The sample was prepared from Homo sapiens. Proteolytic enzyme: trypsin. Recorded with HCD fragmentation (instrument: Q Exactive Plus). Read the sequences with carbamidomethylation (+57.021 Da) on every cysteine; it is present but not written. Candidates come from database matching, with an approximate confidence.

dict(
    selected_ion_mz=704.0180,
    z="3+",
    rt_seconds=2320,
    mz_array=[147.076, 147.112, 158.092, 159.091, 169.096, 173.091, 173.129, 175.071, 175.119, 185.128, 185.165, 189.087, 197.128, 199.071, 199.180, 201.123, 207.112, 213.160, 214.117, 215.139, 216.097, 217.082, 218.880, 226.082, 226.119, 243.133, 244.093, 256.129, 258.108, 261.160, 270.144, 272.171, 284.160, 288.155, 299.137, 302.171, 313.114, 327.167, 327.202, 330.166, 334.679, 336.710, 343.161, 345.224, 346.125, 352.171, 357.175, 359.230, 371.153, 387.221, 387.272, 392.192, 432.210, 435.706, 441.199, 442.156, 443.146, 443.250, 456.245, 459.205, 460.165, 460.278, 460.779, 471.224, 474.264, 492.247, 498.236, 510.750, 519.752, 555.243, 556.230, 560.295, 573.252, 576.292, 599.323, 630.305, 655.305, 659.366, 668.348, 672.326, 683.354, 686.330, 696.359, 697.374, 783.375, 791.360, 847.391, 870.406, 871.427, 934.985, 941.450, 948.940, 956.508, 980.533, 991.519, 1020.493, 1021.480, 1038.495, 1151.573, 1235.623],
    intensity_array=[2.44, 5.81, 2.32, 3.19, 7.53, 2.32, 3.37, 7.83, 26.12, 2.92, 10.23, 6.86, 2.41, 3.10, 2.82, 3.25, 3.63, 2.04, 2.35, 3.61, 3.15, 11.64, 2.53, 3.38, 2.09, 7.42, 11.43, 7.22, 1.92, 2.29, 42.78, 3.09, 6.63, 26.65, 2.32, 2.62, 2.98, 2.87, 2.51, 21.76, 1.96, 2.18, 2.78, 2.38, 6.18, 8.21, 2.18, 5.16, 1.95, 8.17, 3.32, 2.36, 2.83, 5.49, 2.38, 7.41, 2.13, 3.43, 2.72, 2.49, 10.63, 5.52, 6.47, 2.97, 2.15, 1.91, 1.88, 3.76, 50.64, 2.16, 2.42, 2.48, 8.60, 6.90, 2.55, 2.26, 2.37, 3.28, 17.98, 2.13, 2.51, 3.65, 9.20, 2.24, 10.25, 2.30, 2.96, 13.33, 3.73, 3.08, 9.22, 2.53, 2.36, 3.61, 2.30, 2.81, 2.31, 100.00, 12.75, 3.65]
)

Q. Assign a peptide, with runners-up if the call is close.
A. SSLVNESEIIPASN[+0.9840]GHEVAR (firm, 99%)

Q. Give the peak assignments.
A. y(1) (175.119); y(3) (345.224); y(4) (474.264); y(6) (668.348); y(6)²⁺ (334.679); y(7) (783.375); y(7)²⁺ (392.192); y(8) (870.406); y(8)²⁺ (435.706); y(9) (941.450); y(9)²⁺ (471.224); y(10) (1038.495); y(10)²⁺ (519.752); y(11) (1151.573); y(11)²⁺ (576.292); b(2) (175.071); b(3) (288.155); b(4) (387.221); b(6) (630.305); y(1)-NH3 (158.092); y(10)-H2O (1020.493); y(10)-NH3 (1021.480); y(10)-H2O²⁺ (510.750); b(3)-H2O (270.144); a(2) (147.076); a(4) (359.230); PA internal (169.096); SL-CO internal (173.129); LV-CO internal (185.165); ES-CO internal (189.087); ES-H2O internal (199.071); SL internal (201.123); LV internal (213.160); VN internal (214.117); EI-CO internal (215.139); NE-CO internal (216.097); ES internal (217.082); NE-H2O internal (226.082); EI internal (243.133); NE internal (244.093); PAS internal (256.129); LVN internal (327.202); SEI internal (330.166); VNE internal (343.161); ESE internal (346.125); PASN[+0.9840] internal (371.153); SEII internal (443.250); LVNE internal (456.245); ESEI internal (459.205); NESE internal (460.165)

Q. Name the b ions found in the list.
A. b2, b3, b4 and b6.

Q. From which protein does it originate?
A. Lymphoid enhancer-binding factor 1 (LEF1, Q9UJU2), residues 55 to 74.